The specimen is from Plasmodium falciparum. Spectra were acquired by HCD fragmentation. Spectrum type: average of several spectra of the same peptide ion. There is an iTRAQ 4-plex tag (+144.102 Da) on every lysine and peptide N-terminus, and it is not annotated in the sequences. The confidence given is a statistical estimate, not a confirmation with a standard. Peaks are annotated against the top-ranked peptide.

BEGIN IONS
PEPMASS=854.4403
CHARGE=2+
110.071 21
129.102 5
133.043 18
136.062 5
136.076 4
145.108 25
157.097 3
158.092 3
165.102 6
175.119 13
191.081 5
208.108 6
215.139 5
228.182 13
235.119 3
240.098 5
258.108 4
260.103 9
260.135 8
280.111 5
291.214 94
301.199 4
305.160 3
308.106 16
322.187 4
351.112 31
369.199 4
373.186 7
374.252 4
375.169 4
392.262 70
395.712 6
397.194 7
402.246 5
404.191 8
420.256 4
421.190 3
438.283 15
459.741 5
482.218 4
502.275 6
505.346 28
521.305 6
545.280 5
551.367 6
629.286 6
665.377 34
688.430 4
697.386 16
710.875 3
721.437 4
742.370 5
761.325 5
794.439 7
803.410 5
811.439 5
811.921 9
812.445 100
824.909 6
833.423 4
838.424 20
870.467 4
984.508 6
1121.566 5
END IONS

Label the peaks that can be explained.
291.21: y1, 438.28: y2, 551.37: y3, 688.43: y4, 260.14: b1, 397.19: b2, 369.20: a2, 761.33: int. PSFEYH, 110.07: immonium H, 136.08: immonium Y, 145.11: whole tag

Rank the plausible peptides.
DHPSFEYHIFK, confident, 99%

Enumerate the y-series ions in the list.
y1, y2, y3 and y4.

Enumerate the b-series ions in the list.
b1 and b2.

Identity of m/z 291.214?
The identity of the m/z 291.214 peak is y1: the last residue (K), charge 1+.